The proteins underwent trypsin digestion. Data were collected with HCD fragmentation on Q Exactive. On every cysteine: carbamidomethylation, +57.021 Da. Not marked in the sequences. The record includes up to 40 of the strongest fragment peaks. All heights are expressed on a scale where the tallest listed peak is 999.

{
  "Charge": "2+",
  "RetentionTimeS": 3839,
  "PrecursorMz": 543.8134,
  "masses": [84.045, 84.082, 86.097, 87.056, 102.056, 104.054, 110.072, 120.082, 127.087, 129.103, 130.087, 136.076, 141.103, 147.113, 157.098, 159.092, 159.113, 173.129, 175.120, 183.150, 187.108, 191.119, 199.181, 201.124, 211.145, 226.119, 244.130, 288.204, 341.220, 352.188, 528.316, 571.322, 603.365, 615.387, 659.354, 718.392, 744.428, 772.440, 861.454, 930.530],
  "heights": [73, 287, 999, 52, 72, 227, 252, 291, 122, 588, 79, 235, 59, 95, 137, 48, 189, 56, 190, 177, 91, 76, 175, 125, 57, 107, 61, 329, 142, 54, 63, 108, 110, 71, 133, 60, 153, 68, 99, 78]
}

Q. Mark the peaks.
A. y1 = 175.12 | y2 = 288.20 | y5 = 615.39 | y6 = 744.43 | y8 = 930.53 | b2 = 157.10 | b3 = 244.13 | b3-H2O = 226.12 | a2 = 129.10 | internal VS-CO = 159.11 | internal VS = 187.11 | E-H2O immonium = 84.05 | L/I immonium = 86.10 | E immonium = 102.06

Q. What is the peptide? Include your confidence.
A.
#1 GVSVEIVDLR 99%